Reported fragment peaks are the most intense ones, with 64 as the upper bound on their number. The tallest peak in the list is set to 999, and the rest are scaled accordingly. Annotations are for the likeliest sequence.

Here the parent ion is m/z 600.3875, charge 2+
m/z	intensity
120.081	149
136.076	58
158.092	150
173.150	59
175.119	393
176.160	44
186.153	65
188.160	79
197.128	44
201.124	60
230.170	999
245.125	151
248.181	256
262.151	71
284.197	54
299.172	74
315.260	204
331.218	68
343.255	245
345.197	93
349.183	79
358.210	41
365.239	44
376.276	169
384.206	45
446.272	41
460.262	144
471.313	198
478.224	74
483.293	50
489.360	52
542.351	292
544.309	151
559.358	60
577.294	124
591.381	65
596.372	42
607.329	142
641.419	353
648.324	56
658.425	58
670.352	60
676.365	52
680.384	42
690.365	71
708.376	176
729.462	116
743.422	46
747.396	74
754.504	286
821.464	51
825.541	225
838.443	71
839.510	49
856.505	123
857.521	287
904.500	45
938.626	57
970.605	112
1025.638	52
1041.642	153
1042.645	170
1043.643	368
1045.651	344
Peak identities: y1-NH3 158.092, y1 175.119, intact tag 230.170, y2-NH3 245.125, y2 262.151, AVL internal 284.197, QAV internal 299.172, a1 315.260, b1 343.255, y3-NH3 358.210, y7^2 365.239, y4 446.272, b2 471.313, b3 542.351, y5 559.358, precursor-H2O^2 591.381, b4 641.419, y6 658.425, y7 729.462, b5 754.504, b6 825.541, y8-H2O 839.510, y8 857.521, b7 938.626
Proposed peptide: (+229.16)-IQAVLALSR (prob. 0.99)
Modifications: a TMT 6/10/11-plex tag on the N-terminus | Chemical formula: C51[13C]4H99N14[15N]O14 | Explained intensity: 52% | Bonds covered: 8 of 8 | Source protein: Condensin complex subunit 3 (NCAPG, Q9BPX3) | Protein's organism: Homo sapiens | Residues the ladder does not order: none

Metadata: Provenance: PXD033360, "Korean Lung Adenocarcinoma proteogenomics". organism=Homo sapiens. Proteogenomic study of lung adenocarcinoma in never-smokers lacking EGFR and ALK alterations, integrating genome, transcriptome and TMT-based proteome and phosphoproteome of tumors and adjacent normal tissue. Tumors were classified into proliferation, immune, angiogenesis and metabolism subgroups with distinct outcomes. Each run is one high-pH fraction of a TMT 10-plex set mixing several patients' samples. Conditions of this sample: material: lung tissue; clinical group: never-smoker lung adenocarcinoma without EGFR or ALK alteration; extract: tryptic peptides, high-pH reversed-phase fraction, global proteome; fraction: 5. Protein cleavage by trypsin. Fragmentation by HCD; spectra measured on Q Exactive.